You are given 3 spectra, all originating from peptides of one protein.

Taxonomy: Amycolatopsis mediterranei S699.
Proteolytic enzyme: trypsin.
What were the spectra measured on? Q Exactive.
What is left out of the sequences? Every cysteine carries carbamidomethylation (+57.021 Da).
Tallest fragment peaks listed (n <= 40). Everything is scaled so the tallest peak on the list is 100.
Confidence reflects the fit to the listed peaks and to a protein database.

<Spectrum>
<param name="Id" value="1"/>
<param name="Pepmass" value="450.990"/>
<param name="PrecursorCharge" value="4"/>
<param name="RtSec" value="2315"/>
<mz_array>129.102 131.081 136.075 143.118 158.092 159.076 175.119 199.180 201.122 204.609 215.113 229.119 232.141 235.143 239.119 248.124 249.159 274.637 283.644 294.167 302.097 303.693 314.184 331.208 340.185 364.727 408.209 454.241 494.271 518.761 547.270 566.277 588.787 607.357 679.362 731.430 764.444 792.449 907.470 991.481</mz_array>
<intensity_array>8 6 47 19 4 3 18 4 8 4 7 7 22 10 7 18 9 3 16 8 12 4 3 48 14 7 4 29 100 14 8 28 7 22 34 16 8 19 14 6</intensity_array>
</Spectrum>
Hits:
1) RHNSALLDEGTLYVGR [99%]
Labelled peaks:
internal SA-CO 131.081
immonium Y 136.075
y1-NH3 158.092
internal SA 159.076
y1 175.119
internal LD-CO 201.122
b3(2+) 204.609
y2-NH3 215.113
internal LD 229.119
y2 232.141
b4-H2O(2+) 239.119
b4(2+) 248.124
b5-H2O(2+) 274.637
b5(2+) 283.644
b2 294.167
internal DEG 302.097
y3-NH3 314.184
y3 331.208
b6(2+) 340.185
b3 408.209
b8(2+) 454.241
y4 494.271
b9(2+) 518.761
b10(2+) 547.270
b5 566.277
b11-H2O(2+) 588.787
y5 607.357
b6 679.362
b7 792.449
b8 907.470
y9-H2O 991.481

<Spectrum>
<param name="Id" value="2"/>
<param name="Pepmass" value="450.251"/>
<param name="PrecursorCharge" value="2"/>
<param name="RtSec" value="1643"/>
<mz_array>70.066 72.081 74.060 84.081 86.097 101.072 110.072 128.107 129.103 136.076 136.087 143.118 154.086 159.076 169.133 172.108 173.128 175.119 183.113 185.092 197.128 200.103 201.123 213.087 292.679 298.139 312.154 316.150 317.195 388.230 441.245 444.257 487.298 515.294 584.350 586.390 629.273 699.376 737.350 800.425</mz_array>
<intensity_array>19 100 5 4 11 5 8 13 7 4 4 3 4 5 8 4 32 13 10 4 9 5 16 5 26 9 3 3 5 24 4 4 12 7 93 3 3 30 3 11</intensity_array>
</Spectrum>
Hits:
1) VTDPVAAAR [99%]
Labelled peaks:
immonium P 70.066
immonium V 72.081
immonium T 74.060
internal PV-CO 169.133
a2 173.128
y1 175.119
b2-H2O 183.113
internal DP-CO 185.092
internal PV 197.128
b2 201.123
internal DP 213.087
y6(2+) 292.679
b3-H2O 298.139
internal DPV 312.154
b3 316.150
y3 317.195
y4 388.230
precursor-H2O(2+) 441.245
y5 487.298
y6 584.350
y7 699.376
y8 800.425

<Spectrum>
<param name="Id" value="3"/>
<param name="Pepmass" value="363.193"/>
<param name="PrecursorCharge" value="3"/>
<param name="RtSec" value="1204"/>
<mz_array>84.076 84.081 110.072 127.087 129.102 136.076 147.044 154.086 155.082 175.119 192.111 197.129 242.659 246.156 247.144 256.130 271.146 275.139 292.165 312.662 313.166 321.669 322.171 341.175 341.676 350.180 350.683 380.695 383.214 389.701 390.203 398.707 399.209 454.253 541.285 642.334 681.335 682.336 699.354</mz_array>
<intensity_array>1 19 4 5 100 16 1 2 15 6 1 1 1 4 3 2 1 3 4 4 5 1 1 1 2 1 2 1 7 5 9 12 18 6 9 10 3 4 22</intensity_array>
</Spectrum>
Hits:
1) YKPGTSAHAR [98%]
Labelled peaks:
immonium K-NH3 84.081
immonium H 110.072
immonium Y 136.076
y1 175.119
y3(2+) 192.111
y2 246.156
internal PGT 256.130
y5(2+) 271.146
b2-NH3 275.139
b2 292.165
y6-H2O(2+) 312.662
y6(2+) 321.669
y7-H2O(2+) 341.175
y7(2+) 350.180
y3 383.214
y8-H2O(2+) 389.701
y8(2+) 398.707
y4 454.253
y5 541.285
y6 642.334
y7 699.354

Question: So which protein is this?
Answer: Phosphatase (RAM_47580, A0A9R0UFK4).

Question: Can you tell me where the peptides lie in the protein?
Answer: VTDPVAAAR (291-299), YKPGTSAHAR (394-403), RHNSALLDEGTLYVGR (404-419).

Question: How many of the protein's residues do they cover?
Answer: 35 of 688 residues, which is 5%.